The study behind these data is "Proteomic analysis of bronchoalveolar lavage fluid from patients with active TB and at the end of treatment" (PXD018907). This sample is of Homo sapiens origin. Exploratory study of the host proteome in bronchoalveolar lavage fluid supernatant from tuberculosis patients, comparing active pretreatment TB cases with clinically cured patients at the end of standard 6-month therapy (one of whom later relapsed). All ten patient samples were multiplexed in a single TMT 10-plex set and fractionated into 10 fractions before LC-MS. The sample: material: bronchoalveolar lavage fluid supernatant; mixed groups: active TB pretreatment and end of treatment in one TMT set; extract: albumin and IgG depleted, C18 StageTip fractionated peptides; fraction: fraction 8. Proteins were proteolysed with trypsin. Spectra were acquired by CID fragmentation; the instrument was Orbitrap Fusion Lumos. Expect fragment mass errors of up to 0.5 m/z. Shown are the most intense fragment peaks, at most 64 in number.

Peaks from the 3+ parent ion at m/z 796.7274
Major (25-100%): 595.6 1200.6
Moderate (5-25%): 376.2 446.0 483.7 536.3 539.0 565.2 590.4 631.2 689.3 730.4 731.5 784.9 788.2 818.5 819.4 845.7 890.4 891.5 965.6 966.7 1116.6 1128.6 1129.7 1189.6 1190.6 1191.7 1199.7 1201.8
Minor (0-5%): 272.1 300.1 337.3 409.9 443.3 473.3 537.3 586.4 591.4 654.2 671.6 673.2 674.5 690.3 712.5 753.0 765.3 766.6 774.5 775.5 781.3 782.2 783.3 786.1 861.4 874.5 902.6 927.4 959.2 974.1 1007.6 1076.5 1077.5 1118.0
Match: (+229.16)-NVFVEFYAP(+15.99)WC(+57.02)GHC(+57.02)K(+229.16) [65%]; (+229.16)-NVFVEFYAPW(+15.99)C(+57.02)GHC(+57.02)K(+229.16) [25%]
Source protein: Protein disulfide-isomerase (P4HB, P07237)
Residues: 387-401
Organism: Homo sapiens
Measured neutral mass: 2387.160 Da
Ions assigned for the first candidate: 376.2 = y1, 443.3 = b2, 446.0 = y5^2+, 536.3 = y2, 537.3 = y2 isotope, 590.4 = b3, 595.6 = y7^2+, 631.2 = y8^2+, 689.3 = b4, 690.3 = b4 isotope, 730.4 = y4, 731.5 = y4 isotope, 818.5 = b5, 819.4 = b5 isotope, 890.4 = y5, 891.5 = y5 isotope, 965.6 = b6, 966.7 = b6 isotope, 1076.5 = y6, 1128.6 = b7, 1129.7 = b7 isotope, 1189.6 = y7, 1199.7 = b8